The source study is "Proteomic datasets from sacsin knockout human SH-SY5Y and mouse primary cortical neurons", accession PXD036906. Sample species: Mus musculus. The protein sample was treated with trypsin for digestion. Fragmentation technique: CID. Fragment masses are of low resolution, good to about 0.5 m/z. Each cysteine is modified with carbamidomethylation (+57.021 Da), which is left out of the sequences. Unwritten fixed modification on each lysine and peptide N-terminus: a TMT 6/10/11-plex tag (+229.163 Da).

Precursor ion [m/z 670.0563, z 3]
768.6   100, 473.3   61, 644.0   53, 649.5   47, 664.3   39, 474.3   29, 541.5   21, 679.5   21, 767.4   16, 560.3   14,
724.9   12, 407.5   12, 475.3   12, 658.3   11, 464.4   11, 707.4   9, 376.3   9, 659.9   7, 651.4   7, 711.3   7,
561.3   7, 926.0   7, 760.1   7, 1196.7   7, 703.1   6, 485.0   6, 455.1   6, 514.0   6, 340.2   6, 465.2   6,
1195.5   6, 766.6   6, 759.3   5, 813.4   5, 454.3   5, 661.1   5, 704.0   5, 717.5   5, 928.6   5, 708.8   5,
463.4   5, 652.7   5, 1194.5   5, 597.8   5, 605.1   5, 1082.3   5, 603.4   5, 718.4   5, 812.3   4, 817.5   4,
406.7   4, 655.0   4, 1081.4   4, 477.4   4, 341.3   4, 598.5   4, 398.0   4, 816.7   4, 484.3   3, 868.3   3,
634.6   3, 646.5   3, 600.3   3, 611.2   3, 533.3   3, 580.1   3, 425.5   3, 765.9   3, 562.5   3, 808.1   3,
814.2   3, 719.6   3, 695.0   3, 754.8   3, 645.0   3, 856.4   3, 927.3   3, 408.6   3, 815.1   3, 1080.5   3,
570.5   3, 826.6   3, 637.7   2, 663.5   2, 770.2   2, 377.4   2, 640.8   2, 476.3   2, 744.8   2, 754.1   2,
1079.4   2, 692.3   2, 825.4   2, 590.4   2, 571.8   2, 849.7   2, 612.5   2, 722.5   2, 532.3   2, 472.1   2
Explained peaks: 376.3 is y(1); 473.3 is y(2); 560.3 is y(3); 707.4 is y(4); 1196.7 is y(8); 649.5 is y(9)++; 724.9 is b(11)++; 768.6 is b(12)++; 664.3 is parent-H2O+++; 377.4 is y(1) M+1; 561.3 is y(3) M+1
Ranked matches: {"VVGLITITDCFSPK": 0.99}
PTMs: only the fixed ones
Molecular formula: C86[13C]8H156N18[15N]2O25S
Calculated mass: 2007.1480 Da
Mass error: -0.5 ppm
Bonds covered: 6 of 13
Protein: Trafficking protein particle complex subunit 9 (Trappc9, Q3U0M1)
Residues: 77-90
Neutral mass: 2007.147 Da
Stretches of unproven order: V1-I5, I7-C10